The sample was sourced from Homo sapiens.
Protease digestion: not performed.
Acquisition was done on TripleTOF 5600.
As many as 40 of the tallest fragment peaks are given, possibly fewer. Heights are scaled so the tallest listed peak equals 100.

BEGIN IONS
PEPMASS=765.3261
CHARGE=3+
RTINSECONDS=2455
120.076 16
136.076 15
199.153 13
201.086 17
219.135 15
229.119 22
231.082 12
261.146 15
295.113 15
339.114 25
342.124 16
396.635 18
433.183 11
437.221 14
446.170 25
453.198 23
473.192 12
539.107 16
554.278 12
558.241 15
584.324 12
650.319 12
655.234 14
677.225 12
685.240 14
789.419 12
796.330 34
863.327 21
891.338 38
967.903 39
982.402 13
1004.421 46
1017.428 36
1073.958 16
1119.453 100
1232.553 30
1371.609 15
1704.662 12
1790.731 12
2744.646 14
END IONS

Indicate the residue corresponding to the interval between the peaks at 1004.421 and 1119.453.
The gap is 115.032, which matches aspartate (D), residue mass 115.027.

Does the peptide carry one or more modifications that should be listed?
No, nothing to report.

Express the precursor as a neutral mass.
2292.956 Da, from (m/z − 1.00728) × 3.

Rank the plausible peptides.
HDGHDDDVIDIEDDLDDVIE
How sure: firm, 99%

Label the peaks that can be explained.
261.15: y2 | 677.23: b6 | 339.11: b6^2+ | 396.64: b7^2+ | 891.34: b8 | 446.17: b8^2+ | 1004.42: b9 | 1119.45: b10 | 1232.55: b11 | 796.33: b14^2+ | 1704.66: b15 | 967.90: b17^2+ | 1017.43: b18^2+ | 1073.96: b19^2+ | 863.33: a8 | 229.12: internal ID | 473.19: internal DIED

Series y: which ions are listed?
y2.

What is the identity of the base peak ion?
m/z 1119.453 represents b10, namely the first 10 residues (HDGHDDDVID), charge 1+.